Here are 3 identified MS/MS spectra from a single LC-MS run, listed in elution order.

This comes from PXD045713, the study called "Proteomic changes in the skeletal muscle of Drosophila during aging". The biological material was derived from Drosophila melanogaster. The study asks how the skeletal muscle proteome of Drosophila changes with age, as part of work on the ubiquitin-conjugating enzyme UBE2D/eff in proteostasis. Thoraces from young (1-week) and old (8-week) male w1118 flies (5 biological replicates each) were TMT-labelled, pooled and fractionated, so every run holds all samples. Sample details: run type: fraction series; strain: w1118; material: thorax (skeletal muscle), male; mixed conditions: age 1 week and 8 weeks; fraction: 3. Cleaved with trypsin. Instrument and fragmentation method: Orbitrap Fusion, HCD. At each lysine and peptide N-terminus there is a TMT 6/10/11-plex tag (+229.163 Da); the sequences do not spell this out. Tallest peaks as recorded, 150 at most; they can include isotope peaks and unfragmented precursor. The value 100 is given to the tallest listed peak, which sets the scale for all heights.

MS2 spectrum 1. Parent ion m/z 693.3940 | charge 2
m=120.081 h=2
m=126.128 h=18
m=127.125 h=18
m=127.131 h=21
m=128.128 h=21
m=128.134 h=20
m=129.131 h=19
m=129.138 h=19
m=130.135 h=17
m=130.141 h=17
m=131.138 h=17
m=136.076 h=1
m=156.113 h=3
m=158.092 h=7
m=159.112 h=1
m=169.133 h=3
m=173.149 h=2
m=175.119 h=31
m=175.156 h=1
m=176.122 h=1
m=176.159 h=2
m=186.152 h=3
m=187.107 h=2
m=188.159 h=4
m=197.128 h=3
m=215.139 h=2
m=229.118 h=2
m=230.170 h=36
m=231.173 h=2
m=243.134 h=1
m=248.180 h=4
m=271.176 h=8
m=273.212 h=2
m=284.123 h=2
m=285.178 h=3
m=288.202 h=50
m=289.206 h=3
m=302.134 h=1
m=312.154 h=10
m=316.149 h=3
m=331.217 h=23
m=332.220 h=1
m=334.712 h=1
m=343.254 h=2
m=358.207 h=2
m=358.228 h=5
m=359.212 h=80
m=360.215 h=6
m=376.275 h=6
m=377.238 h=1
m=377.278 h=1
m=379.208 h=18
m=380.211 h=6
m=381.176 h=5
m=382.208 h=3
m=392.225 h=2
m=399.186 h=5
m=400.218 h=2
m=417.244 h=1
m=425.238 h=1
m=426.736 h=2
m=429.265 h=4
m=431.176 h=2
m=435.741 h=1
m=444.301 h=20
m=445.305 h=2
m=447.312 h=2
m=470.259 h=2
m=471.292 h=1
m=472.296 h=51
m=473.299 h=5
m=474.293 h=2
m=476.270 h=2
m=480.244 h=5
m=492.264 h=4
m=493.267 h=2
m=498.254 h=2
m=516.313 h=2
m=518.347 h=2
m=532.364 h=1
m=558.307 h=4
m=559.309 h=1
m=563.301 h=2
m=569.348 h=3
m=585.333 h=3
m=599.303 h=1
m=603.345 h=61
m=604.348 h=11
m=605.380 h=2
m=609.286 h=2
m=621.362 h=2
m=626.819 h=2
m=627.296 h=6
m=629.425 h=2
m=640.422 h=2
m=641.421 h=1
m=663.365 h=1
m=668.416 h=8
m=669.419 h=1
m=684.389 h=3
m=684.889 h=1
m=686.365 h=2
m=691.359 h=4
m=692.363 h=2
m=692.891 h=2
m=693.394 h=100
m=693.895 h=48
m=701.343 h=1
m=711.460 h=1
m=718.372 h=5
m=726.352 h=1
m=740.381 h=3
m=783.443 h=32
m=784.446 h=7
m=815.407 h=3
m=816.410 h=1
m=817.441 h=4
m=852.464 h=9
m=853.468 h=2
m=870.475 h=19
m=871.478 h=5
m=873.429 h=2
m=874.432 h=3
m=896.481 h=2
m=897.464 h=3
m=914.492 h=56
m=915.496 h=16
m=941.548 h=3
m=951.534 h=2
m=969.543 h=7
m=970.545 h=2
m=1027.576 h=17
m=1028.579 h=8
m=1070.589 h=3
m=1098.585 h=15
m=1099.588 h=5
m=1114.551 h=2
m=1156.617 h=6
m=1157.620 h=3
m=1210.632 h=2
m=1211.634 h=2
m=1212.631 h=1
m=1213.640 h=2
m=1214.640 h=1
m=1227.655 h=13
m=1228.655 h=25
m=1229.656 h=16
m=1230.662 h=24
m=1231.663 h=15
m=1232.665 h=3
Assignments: 175.119 [y1 +R], 288.202 [y2 +I], 417.244 [y3 +E], 516.313 [y4 +V], 603.345 [y5 +S], 718.372 [y6 +D], 817.441 [y7 +V], 914.492 [y8 +P], 1027.576 [y9 +I], 359.212 [b1 +E], 472.296 [b2 +I], 569.348 [b3 +P], 668.416 [b4 +V], 783.443 [b5 +D], 870.475 [b6 +S], 969.543 [b7 +V], 1098.585 [b8 +E], 158.092 [y1-NH3], 271.176 [y2-NH3], 400.218 [y3-NH3], 585.333 [y5-H2O], 701.343 [y6-NH3], 896.481 [y8-H2O], 897.464 [y8-NH3], 852.464 [b6-H2O], 951.534 [b7-H2O], 331.217 [a1], 444.301 [a2], 640.422 [a4], 941.548 [a7], 1070.589 [a8], 684.389 [prec-H2O 2+], 693.394 [prec 2+], 159.112 [SV-CO internal], 169.133 [PV-CO internal], 187.107 [SV internal], 197.128 [PV internal], 215.139 [EI-CO internal], 229.118 [VE internal], 243.134 [EI internal], 284.123 [VDS-H2O internal], 302.134 [VDS internal], 312.154 [PVD internal], 316.149 [SVE internal], 399.186 [PVDS internal], 425.238 [IPVD internal], 431.176 [DSVE internal], 498.254 [PVDSV internal], 627.296 [PVDSVE internal], 230.170 [intact tag], 126.128 [tag reporter], 127.125 [tag reporter], 127.131 [tag reporter], 128.128 [tag reporter], 128.134 [tag reporter], 129.131 [tag reporter], 129.138 [tag reporter], 130.135 [tag reporter], 130.141 [tag reporter], 131.138 [tag reporter], 176.122 [y1 M+1], 231.173 [intact tag M+1], 289.206 [y2 M+1], 332.220 [a1 M+1], 360.215 [b1 M+1], 445.305 [a2 M+1], 473.299 [b2 M+1], 604.348 [y5 M+1], 641.421 [a4 M+1], 669.419 [b4 M+1], 684.889 [prec-H2O 2+ M+1], 693.895 [prec 2+ M+1], 784.446 [b5 M+1], 853.468 [b6-H2O M+1], 871.478 [b6 M+1], 915.496 [y8 M+1], 970.545 [b7 M+1], 1028.579 [y9 M+1], 1099.588 [b8 M+1]
Sequences that fit:
- EIPVDSVEIR: high
Mods: only the fixed ones
Chemical formula: C58[13C]4H105N14[15N]O20
Species: Drosophila melanogaster
Neutral mass: 1384.773 Da

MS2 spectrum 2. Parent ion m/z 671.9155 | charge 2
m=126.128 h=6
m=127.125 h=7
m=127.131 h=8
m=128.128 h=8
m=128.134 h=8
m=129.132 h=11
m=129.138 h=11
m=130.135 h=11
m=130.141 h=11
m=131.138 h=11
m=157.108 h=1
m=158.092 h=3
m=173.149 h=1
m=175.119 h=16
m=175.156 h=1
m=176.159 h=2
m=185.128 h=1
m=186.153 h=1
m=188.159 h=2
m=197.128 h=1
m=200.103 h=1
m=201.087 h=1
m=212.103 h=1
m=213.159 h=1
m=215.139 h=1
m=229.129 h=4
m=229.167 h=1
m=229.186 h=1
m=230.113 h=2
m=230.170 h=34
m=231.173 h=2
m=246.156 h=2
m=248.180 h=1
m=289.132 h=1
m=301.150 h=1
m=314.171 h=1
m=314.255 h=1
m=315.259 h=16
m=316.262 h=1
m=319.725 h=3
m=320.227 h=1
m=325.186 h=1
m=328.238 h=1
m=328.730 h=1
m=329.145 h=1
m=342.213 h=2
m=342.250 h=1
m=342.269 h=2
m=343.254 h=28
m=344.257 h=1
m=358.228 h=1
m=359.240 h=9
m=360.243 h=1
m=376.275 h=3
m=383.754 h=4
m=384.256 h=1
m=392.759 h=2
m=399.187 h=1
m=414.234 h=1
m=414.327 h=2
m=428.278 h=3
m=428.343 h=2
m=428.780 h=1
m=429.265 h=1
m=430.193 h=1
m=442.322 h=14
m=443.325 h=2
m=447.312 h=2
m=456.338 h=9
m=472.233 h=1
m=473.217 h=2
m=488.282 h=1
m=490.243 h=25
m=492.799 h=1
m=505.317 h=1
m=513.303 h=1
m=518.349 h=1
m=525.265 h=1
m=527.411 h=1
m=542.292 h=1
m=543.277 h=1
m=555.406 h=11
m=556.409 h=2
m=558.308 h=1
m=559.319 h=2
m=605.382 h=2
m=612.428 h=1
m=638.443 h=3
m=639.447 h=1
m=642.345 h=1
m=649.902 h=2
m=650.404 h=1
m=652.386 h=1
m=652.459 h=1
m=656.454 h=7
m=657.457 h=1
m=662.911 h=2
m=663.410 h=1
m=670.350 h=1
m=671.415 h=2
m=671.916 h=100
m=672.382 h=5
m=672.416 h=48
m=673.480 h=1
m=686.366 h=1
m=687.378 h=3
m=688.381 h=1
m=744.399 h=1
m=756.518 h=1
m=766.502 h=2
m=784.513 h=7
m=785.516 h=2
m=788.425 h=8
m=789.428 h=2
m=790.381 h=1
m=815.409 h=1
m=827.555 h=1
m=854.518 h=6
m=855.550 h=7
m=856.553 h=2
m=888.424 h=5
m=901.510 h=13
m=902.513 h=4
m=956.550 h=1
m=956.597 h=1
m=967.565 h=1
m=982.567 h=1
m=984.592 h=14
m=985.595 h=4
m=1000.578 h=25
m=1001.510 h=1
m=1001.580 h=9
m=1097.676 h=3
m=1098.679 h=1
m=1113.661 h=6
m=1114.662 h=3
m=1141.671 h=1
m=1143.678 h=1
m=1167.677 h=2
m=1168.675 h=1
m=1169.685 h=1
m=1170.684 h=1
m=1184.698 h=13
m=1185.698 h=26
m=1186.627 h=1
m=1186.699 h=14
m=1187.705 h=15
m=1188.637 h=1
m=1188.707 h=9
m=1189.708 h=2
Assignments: 175.119 [y1 +R], 246.156 [y2 +A], 359.240 [y3 +L], 488.282 [y4 +E], 559.319 [y5 +A], 687.378 [y6 +Q], 788.425 [y7 +T], 901.510 [y8 +L], 1000.578 [y9 +V], 343.254 [b1 +I], 442.322 [b2 +V], 555.406 [b3 +L], 656.454 [b4 +T], 784.513 [b5 +Q], 855.550 [b6 +A], 984.592 [b7 +E], 1097.676 [b8 +L], 157.108 [y1-H2O], 158.092 [y1-NH3], 229.129 [y2-NH3], 342.213 [y3-NH3], 542.292 [y5-NH3], 982.567 [y9-H2O], 638.443 [b4-H2O], 766.502 [b5-H2O], 967.565 [b7-NH3], 315.259 [a1], 414.327 [a2], 527.411 [a3], 756.518 [a5], 827.555 [a6], 956.597 [a7], 662.911 [prec-H2O 2+], 671.916 [prec 2+], 185.128 [LA internal], 197.128 [LT-H2O internal], 200.103 [QA internal], 201.087 [AE internal], 212.103 [TQ-H2O internal], 213.159 [VL internal], 215.139 [LT internal], 230.113 [TQ internal], 301.150 [TQA internal], 314.171 [AEL internal], 329.145 [QAE internal], 414.234 [LTQA internal], 430.193 [TQAE internal], 230.170 [intact tag], 126.128 [tag reporter], 127.125 [tag reporter], 127.131 [tag reporter], 128.128 [tag reporter], 128.134 [tag reporter], 129.132 [tag reporter], 129.138 [tag reporter], 130.135 [tag reporter], 130.141 [tag reporter], 131.138 [tag reporter], 231.173 [intact tag M+1], 316.262 [a1 M+1], 344.257 [b1 M+1], 360.243 [y3 M+1], 443.325 [b2 M+1], 556.409 [b3 M+1], 639.447 [b4-H2O M+1], 657.457 [b4 M+1], 663.410 [prec-H2O 2+ M+1], 672.416 [prec 2+ M+1], 688.381 [y6 M+1], 785.516 [b5 M+1], 789.428 [y7 M+1], 856.553 [b6 M+1], 902.513 [y8 M+1], 985.595 [b7 M+1], 1001.580 [y9 M+1], 1098.679 [b8 M+1]
Sequences that fit:
- IVLTQAELAR: high
Mods: only the fixed ones
Chemical formula: C57[13C]4H108N15[15N]O17
Species: Drosophila melanogaster
Neutral mass: 1341.816 Da
Probable co-eluting peptide: LIPVSDPSMR, charge 2, m/z 672.38; its peaks: 456.338 [b2], 490.243 [y4], 652.459 [b4], 854.518 [b6], 888.424 [y8], 1001.510 [y9]

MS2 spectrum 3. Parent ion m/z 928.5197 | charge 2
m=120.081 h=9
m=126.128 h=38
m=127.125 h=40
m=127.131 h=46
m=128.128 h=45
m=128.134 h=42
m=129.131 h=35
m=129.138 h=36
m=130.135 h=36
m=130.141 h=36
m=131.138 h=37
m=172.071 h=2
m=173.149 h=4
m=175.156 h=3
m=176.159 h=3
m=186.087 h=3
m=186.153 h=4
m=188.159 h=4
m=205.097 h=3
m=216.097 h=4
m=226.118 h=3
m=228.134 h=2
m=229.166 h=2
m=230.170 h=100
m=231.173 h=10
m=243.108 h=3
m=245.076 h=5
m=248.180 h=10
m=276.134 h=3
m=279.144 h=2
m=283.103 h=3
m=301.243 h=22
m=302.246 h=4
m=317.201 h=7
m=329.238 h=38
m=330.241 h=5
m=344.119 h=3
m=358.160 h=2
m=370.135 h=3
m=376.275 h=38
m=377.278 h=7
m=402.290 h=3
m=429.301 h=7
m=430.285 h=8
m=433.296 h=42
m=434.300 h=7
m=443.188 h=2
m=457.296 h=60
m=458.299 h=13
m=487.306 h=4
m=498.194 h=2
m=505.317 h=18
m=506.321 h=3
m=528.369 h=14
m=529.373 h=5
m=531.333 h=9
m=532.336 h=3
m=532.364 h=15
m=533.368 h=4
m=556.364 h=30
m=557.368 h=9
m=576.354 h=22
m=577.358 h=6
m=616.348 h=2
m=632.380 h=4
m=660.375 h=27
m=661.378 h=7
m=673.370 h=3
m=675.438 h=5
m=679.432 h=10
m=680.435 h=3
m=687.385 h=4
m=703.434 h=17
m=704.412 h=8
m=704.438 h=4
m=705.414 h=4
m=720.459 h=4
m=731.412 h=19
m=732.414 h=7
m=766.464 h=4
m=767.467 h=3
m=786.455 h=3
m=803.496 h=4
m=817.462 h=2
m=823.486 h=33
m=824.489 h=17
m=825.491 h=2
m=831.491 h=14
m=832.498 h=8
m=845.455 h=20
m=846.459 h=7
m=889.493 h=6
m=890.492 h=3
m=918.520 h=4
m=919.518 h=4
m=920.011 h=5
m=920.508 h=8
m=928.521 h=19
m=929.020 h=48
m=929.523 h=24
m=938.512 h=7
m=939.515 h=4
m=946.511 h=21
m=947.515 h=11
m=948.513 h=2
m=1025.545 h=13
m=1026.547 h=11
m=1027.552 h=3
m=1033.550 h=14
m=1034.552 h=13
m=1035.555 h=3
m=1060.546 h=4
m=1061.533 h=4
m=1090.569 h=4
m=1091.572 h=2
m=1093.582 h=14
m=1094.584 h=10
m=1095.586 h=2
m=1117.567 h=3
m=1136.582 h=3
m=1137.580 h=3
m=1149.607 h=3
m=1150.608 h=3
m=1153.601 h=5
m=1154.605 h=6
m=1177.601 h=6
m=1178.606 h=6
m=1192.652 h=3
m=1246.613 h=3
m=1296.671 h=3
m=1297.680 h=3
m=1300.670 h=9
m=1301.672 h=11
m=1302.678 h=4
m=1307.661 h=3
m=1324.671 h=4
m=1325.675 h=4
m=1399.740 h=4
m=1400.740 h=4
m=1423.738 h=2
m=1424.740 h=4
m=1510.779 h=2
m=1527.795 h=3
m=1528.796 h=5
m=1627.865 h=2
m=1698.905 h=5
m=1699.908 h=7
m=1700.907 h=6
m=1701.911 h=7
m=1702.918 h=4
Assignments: 376.275 [y1 +K], 433.296 [y2 +G], 532.364 [y3 +V], 679.432 [y4 +F], 766.464 [y5 +S], 823.486 [y6 +G], 938.512 [y7 +D], 1025.545 [y8 +S], 1153.601 [y9 +Q], 1300.670 [y10 +F], 1399.740 [y11 +V], 1527.795 [y12 +Q], 329.238 [b1 +V], 457.296 [b2 +Q], 556.364 [b3 +V], 703.434 [b4 +F], 831.491 [b5 +Q], 918.520 [b6 +S], 1033.550 [b7 +D], 1090.569 [b8 +G], 1177.601 [b9 +S], 1324.671 [b10 +F], 1423.738 [b11 +V], 920.508 [y7-H2O], 1136.582 [y9-NH3], 1510.779 [y12-NH3], 301.243 [a1], 429.301 [a2], 528.369 [a3], 675.438 [a4], 803.496 [a5], 1149.607 [a9], 1296.671 [a10], 919.518 [prec-H2O 2+], 920.011 [prec-NH3 2+], 928.521 [prec 2+], 216.097 [QS internal], 228.134 [QV internal], 276.134 [FQ internal], 120.081 [Imm-F], 230.170 [intact tag], 126.128 [tag reporter], 127.125 [tag reporter], 127.131 [tag reporter], 128.128 [tag reporter], 128.134 [tag reporter], 129.131 [tag reporter], 129.138 [tag reporter], 130.135 [tag reporter], 130.141 [tag reporter], 131.138 [tag reporter], 231.173 [intact tag M+1], 302.246 [a1 M+1], 330.241 [b1 M+1], 377.278 [y1 M+1], 434.300 [y2 M+1], 458.299 [b2 M+1], 529.373 [a3 M+1], 533.368 [y3 M+1], 557.368 [b3 M+1], 680.435 [y4 M+1], 704.438 [b4 M+1], 767.467 [y5 M+1], 824.489 [y6 M+1], 825.491 [y6 M+2], 832.498 [b5 M+1], 939.515 [y7 M+1], 1026.547 [y8 M+1], 1027.552 [y8 M+2], 1034.552 [b7 M+1], 1035.555 [b7 M+2], 1091.572 [b8 M+1], 1137.580 [y9-NH3 M+1], 1150.608 [a9 M+1], 1154.605 [y9 M+1], 1178.606 [b9 M+1], 1297.680 [a10 M+1], 1301.672 [y10 M+1], 1302.678 [y10 M+2], 1325.675 [b10 M+1], 1400.740 [y11 M+1], 1424.740 [b11 M+1], 1528.796 [y12 M+1]
Sequences that fit:
- VQVFQSDGSFVGK: high
Mods: only the fixed ones
Chemical formula: C79[13C]8H136N18[15N]2O24
Species: Drosophila melanogaster
Neutral mass: 1855.025 Da